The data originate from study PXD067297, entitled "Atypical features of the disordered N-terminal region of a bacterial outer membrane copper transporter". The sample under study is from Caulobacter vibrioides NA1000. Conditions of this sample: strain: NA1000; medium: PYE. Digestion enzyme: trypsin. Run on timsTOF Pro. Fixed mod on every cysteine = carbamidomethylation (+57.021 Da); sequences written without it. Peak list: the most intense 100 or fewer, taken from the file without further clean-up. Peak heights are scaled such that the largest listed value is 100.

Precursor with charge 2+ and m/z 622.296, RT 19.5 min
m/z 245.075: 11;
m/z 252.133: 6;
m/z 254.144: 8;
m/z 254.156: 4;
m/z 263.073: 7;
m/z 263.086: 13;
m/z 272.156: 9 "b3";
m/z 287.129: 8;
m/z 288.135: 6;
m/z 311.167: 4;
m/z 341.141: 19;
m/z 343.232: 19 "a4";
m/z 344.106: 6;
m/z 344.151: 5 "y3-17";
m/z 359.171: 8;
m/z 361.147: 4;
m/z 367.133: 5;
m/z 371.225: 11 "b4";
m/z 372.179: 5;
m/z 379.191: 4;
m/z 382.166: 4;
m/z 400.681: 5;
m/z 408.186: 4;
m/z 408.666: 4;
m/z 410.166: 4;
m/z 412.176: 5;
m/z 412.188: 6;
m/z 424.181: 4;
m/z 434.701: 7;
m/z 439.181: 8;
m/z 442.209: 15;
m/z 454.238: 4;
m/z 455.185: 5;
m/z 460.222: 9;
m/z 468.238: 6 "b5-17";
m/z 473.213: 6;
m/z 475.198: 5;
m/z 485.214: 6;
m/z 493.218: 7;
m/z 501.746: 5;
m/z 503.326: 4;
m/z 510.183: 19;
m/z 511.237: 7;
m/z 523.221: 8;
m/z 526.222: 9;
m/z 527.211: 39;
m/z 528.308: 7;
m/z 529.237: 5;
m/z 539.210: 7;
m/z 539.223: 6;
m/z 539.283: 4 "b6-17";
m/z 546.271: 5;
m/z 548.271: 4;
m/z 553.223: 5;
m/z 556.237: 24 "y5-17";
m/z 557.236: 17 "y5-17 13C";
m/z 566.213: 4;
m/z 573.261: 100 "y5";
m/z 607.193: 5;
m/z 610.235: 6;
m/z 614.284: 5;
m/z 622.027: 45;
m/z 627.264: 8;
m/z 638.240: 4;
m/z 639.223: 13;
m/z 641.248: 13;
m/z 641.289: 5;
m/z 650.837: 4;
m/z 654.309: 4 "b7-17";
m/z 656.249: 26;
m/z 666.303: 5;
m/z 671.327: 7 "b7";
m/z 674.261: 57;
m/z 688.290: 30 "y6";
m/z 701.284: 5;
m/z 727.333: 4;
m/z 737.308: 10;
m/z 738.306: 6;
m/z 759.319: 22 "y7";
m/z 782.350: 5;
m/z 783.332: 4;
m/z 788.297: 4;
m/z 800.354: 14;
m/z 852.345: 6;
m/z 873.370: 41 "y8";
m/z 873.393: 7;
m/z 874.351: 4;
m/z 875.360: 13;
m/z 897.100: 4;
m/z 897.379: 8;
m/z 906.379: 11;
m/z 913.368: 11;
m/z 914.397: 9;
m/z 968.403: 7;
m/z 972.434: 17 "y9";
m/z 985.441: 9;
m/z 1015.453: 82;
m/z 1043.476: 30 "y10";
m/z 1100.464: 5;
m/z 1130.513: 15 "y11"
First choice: ISAVNADPDDAR - 99%
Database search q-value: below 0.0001
Observed mass: 1242.577 Da